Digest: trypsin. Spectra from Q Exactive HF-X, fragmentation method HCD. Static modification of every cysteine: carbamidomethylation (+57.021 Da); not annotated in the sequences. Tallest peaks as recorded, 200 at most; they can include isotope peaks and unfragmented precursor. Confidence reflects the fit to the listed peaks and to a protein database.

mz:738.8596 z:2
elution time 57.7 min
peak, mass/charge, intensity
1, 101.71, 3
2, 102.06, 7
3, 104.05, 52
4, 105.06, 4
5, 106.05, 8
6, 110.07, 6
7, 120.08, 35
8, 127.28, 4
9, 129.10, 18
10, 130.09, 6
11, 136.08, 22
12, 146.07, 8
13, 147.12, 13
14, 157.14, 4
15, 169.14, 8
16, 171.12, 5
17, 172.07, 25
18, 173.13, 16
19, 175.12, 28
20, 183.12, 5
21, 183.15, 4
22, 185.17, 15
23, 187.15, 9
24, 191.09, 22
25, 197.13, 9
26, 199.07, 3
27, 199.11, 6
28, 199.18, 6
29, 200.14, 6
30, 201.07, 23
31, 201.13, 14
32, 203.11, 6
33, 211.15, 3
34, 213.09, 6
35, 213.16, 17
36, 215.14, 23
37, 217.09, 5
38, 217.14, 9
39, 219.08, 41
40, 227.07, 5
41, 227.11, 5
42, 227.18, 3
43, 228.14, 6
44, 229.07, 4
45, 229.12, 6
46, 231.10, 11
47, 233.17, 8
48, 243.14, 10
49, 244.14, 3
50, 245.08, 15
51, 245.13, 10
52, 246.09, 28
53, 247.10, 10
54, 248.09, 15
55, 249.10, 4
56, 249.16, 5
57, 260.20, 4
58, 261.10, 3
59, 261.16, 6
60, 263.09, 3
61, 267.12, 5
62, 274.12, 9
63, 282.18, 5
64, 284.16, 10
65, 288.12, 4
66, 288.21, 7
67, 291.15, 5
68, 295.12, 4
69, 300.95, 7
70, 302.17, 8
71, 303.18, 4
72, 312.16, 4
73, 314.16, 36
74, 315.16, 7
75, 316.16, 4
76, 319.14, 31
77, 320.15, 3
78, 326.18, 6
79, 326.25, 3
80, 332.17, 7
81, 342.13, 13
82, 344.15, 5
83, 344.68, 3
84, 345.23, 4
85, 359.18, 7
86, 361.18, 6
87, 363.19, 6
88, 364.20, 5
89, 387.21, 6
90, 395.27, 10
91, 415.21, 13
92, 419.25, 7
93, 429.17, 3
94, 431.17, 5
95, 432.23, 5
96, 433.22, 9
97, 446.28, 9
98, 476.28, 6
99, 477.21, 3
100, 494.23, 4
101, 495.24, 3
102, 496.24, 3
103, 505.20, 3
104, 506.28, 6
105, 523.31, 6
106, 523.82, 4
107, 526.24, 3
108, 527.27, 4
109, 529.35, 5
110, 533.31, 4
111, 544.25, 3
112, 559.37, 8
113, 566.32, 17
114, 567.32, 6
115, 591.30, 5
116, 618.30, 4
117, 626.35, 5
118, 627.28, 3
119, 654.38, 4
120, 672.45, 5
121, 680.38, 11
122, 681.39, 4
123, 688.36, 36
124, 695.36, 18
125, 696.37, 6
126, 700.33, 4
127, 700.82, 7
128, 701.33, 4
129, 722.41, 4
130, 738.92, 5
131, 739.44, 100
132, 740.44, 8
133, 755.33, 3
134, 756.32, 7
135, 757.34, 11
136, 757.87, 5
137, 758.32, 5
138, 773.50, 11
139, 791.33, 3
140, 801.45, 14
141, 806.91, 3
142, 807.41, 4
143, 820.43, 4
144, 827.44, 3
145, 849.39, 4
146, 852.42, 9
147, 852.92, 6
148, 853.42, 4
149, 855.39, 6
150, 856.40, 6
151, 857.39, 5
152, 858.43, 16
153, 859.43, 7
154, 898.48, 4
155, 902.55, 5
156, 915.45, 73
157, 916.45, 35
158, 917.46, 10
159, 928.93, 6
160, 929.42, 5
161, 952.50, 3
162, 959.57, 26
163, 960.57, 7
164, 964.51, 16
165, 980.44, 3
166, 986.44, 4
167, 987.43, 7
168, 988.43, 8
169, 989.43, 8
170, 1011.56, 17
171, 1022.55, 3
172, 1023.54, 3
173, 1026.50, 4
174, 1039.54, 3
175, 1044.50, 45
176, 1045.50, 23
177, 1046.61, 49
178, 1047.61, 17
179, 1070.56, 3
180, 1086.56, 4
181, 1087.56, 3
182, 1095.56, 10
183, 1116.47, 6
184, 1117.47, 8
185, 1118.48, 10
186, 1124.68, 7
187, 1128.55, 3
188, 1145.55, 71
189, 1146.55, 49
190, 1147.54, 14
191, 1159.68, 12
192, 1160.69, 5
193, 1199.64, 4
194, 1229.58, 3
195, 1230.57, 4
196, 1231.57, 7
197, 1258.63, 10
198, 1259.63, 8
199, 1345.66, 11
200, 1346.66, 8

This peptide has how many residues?
Its length is 12 residues.

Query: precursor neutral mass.
M = (m/z − 1.00728) × 2 = 1475.705 Da.

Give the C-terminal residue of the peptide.
Arginine [R].

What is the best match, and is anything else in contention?
MSITEGYEFMLR
Confidence: near certain

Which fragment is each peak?
915.45	y7
1145.55	y9
104.05	imm(M)
1146.55	y9 iso1
1044.50	y8
219.08	b2
314.16	b3-H2O
120.08	imm(F)
916.45	y7 iso1
175.12	y1
201.07	b2-H2O
1045.50	y8 iso1
215.14	internal-IT
136.08	imm(Y)
191.09	a2
695.36	y5
566.32	y4
858.43	y6
173.13	internal-SI-CO
201.13	internal-SI
1147.54	y9 iso2
415.21	b4-H2O
231.10	internal-TE
1345.66	y11
917.46	y7 iso2
284.16	internal-SIT-H2O
245.13	internal-ML
1258.63	y10
433.22	b4
187.15	internal-IT-CO
197.13	internal-IT-H2O
217.14	internal-ML-CO
302.17	internal-SIT
1346.66	y11 iso1
1259.63	y10 iso1
288.21	y2
315.16	b3-H2O iso1
332.17	b3
419.25	y3
859.43	y6 iso1
102.06	imm(E)
203.11	internal-TE-CO
567.32	y4 iso1
213.09	internal-TE-H2O
696.37	y5 iso1
183.12	internal-SI-H2O
105.06	imm(M) iso1
288.12	internal-TEG
544.25	b5-H2O

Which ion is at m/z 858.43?
Peak m/z 858.43 -> y6: the last 6 residues (YEFMLR), charge 1+.